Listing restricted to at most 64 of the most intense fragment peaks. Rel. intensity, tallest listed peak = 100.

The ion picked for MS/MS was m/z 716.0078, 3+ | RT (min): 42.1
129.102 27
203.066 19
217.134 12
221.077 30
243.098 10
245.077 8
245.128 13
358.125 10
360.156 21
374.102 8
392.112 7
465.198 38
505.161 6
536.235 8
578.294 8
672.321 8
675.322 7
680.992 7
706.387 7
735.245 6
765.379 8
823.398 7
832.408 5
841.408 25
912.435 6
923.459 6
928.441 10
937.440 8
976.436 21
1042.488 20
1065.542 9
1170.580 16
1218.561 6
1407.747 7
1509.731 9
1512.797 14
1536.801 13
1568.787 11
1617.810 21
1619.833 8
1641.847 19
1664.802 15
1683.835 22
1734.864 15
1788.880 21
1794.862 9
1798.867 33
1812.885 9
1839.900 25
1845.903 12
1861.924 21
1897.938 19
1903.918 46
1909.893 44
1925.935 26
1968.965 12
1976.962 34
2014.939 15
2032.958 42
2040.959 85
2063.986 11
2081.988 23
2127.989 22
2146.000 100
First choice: [+42.0106]-AEDM[+15.9949]ETKIKNYKTAPFDS 0.99
Modifications: acetylation on the N-terminus and oxidation on M4; Monoisotopic mass: 2144.9936 Da; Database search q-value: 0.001; Organism: Homo sapiens; Neutral mass: 2145.002 Da
Peak identities:
129.102 27 none
203.066 19 y2-H2O
217.134 12 PF-CO internal
221.077 30 y2
243.098 10 b2
245.077 8 ED internal
245.128 13 PF internal
358.125 10 b3
360.156 21 PFD internal
374.102 8 EDM[+15.9949]-H2O internal
392.112 7 EDM[+15.9949] internal
465.198 38 y4
505.161 6 b4
536.235 8 y5
578.294 8 none
672.321 8 none
675.322 7 none
680.992 7 none
706.387 7 y12²⁺
735.245 6 b6
765.379 8 y7
823.398 7 none
832.408 5 b14-H2O²⁺
841.408 25 b14²⁺
912.435 6 b8-CH4SO
923.459 6 none
928.441 10 y8
937.440 8 none
976.436 21 b8
1042.488 20 y9
1065.542 9 none
1170.580 16 y10
1218.561 6 b10
1407.747 7 none
1509.731 9 b12
1512.797 14 y13
1536.801 13 none
1568.787 11 none
1617.810 21 b14-CH4SO
1619.833 8 none
1641.847 19 y14
1664.802 15 none
1683.835 22 none
1734.864 15 none
1788.880 21 y15
1794.862 9 none
1798.867 33 none
1812.885 9 none
1839.900 25 none
1845.903 12 none
1861.924 21 b16-CH4SO
1897.938 19 a16
1903.918 46 y16
1909.893 44 none
1925.935 26 b16
1968.965 12 y17-CH4SO
1976.962 34 b17-CH4SO
2014.939 15 y17-H2O
2032.958 42 y17
2040.959 85 b17
2063.986 11 none
2081.988 23 none
2127.989 22 none
2146.000 100 precursor

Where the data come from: The sample material stems from Homo sapiens. Sample details: strain: SU-DIPG35; material: cultured cells; health: diffuse intrinsic pontine glioma; medium: tumor stem medium; extract: HLA-A2 peptide pull-down (BB7.2); method: Q Exactive Plus, nanoLC-MS/MS DDA. The samples were not digested with a protease.